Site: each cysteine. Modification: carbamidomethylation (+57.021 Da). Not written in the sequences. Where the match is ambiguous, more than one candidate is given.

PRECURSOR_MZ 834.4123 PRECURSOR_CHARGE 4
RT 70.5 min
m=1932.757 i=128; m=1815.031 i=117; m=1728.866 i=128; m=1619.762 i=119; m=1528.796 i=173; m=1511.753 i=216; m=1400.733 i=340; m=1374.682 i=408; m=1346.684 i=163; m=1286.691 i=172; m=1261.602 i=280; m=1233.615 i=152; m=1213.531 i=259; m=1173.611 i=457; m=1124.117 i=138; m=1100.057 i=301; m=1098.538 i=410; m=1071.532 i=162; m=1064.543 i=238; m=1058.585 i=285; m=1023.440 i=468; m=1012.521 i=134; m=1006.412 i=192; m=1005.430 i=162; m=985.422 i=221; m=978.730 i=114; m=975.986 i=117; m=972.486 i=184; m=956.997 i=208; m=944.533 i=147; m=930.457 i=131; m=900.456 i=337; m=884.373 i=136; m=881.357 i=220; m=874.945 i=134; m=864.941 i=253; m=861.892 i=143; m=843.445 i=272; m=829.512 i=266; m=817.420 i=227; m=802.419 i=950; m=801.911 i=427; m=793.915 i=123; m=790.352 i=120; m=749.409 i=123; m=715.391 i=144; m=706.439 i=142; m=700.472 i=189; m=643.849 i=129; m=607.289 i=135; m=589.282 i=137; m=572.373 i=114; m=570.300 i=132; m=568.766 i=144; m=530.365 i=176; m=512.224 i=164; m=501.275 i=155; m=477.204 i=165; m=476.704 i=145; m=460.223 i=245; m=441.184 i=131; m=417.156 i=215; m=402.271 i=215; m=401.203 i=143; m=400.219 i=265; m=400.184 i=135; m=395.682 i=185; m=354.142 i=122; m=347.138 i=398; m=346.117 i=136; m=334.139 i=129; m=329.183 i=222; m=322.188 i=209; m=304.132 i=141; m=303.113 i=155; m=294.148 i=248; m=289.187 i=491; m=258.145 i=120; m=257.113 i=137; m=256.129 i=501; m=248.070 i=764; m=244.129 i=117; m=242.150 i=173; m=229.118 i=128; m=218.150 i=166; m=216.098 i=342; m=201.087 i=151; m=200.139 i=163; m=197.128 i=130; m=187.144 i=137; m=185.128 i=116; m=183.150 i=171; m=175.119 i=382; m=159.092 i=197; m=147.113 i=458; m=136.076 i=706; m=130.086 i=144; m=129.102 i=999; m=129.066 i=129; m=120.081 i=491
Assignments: 147.113 y1 +K, 218.150 y2 +A, 289.187 y3 +A, 402.271 y4 +I, 530.365 y5 +K, 700.472 y7 +GL, 829.512 y8 +E, 944.533 y9 +D, 1058.585 y10 +N, 1173.611 y11 +D, 1286.691 y12 +L, 643.849 y12^2, 1400.733 y13 +N, 1528.796 y14 +Q, 1728.866 y16 +AE, 864.941 y16^2, 900.456 y17^2 +A, 956.997 y18^2 +I, 1064.543 y20^2 +SQ, 1100.057 y21^2 +A, 248.070 b2 +SC, 347.138 b3 +V, 460.223 b4 +L, 607.289 b5 +F, 881.357 b7 +NC, 1023.440 b9 +AA, 129.102 y1-H2O, 130.086 y1-NH3, 200.139 y2-H2O, 1511.753 y14-NH3, 1012.521 y19-NH3^2, 589.282 b5-H2O, 1005.430 b9-H2O, 1006.412 b9-NH3, 303.113 internal CAA, 329.183 internal SQI, 346.117 internal NCA, 400.184 internal AAEQ, 400.219 internal LASQ, 417.156 internal NCAA, 120.081 immonium F
Matches:
1. SCVLFNCAALASQIAAEQNLDNDEGLKIAAK | 0.99
Modifications: only the fixed ones | Elemental formula: C141H232N40O49S2 | Share of listed intensity explained: 48% | Bonds covered: 24 of 30 | Measured neutral mass: 3333.620 Da | Order not fixed by the main ion series: S1-C2, N6-C7, S12-Q13, A16-E17, G25-L26

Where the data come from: Species sampled: Homo sapiens. Sample details: clinical group: histologically normal; time: adult; material: natural killer cells; extract: basic reversed-phase peptide fractionation; method: basic reversed-phase fractionation, LTQ Orbitrap Elite; fraction: 19. Enzymatic digestion was performed using trypsin. The data were collected using HCD fragmentation.